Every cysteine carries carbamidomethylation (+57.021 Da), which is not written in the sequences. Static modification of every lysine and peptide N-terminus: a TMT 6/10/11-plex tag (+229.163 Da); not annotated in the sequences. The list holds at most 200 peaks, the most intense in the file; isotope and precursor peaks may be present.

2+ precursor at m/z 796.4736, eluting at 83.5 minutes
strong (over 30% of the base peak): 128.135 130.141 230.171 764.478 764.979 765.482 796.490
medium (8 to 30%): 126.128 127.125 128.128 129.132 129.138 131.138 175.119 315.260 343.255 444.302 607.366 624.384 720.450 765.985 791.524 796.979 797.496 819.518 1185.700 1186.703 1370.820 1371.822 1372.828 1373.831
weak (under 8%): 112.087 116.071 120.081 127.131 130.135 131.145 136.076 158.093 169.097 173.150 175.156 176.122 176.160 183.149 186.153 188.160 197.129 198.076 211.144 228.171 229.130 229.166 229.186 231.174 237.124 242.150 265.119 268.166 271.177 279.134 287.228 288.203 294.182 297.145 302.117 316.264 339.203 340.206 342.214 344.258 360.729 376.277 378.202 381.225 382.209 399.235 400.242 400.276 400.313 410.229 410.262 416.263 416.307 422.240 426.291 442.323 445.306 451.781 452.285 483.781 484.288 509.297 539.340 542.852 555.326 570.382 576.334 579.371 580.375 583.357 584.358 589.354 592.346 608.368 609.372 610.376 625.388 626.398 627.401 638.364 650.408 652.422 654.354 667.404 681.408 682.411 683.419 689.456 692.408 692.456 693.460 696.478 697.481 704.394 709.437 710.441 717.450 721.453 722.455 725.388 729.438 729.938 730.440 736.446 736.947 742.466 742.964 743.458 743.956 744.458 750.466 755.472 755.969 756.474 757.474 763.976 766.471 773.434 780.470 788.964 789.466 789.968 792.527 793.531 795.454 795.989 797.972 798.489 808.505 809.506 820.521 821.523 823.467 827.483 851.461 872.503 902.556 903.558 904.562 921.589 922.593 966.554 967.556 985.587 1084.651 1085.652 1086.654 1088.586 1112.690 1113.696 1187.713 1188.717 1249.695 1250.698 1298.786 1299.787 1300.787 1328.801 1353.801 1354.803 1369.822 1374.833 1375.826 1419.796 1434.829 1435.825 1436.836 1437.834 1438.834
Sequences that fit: {"ITYLVM[+15.9949]PIQLR": 0.99}
Elemental formula: C71[13C]4H127N16[15N]O18S | Monoisotopic mass: 1590.9370 Da | Error: -2.7 ppm | Bonds covered: 9 of 10 | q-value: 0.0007 | Order taken from the database: P7-I8
Fragment annotation:
- precursor-CH4SO++, 764.478
- precursor-CH4SO++ M+1, 764.979
- whole tag, 230.171
- reporter ion, 130.141
- precursor-CH4SO++ M+2, 765.482
- reporter ion, 128.135
- reporter ion, 129.138
- b1, 343.255
- reporter ion, 129.132
- reporter ion, 126.128
- reporter ion, 128.128
- a1, 315.260
- reporter ion, 127.125
- y1, 175.119
- b4, 720.450
- y10-CH4SO, 1185.700
- a5, 791.524
- reporter ion, 131.138
- b5, 819.518
- b2, 444.302
- b3, 607.366
- y10-CH4SO M+1, 1186.703
- precursor-CH4SO++ M+3, 765.985
- b6-CH4SO, 902.556
- y5, 626.398
- reporter ion, 130.135
- a3, 579.371
- y6-CH4SO, 709.437
- y7-CH4SO, 808.505
- b5 M+1, 820.521
- a5 M+1, 792.527
- y9-CH4SO, 1084.651
- b4 M+1, 721.453
- y8-CH4SO, 921.589
- PIQ internal, 339.203
- whole tag M+1, 231.174
- y5-NH3, 609.372
- b1 M+1, 344.258
- b6, 966.554
- b6-CH4SO M+1, 903.558
- reporter ion, 127.131
- y2-NH3, 271.177
- y1-NH3, 158.093
- a1 M+1, 316.264
- y10-CH4SO M+2, 1187.713
- y9-CH4SO M+1, 1085.652
- b3 M+1, 608.368
- y8-CH4SO M+1, 922.593
- a4, 692.456
- y2, 288.203
- y7-CH4SO M+1, 809.506
- y6-CH4SO M+1, 710.441
- y5 M+1, 627.401
- immonium R-NH3, 112.087
- b2 M+1, 445.306
- y3-NH3, 399.235
- y10, 1249.695
- a2, 416.307
- immonium Y, 136.076
- b6 M+1, 967.556
- a3 M+1, 580.375
- b8-CH4SO, 1112.690
- y3, 416.263
- y10 M+1, 1250.698
- y5-NH3 M+1, 610.376
- PIQL internal, 452.285
- b5 M+2, 821.523
- reporter ion, 131.145
- a5 M+2, 793.531
- b4 M+2, 722.455
- b6-CH4SO M+2, 904.562
- y1 M+1, 176.122
- TYL internal, 378.202
- b3-H2O, 589.354
- y6, 773.434
- y7, 872.503
- a4 M+1, 693.460
- y9-CH4SO M+2, 1086.654
- y10-CH4SO M+3, 1188.717
- b2-H2O, 426.291
- y3-NH3 M+1, 400.242
- b8-CH4SO M+1, 1113.696
- y8, 985.587
- PIQ internal M+1, 340.206

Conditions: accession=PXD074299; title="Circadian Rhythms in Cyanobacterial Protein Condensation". The biological material was derived from Synechococcus elongatus PCC 7942 = FACHB-805. Recorded for this sample: strain: PCC 7942; time: dusk; extract: insoluble pellet fraction. The protease used was trypsin. For these measurements the instrument was Orbitrap Fusion Lumos and fragmentation was done by HCD.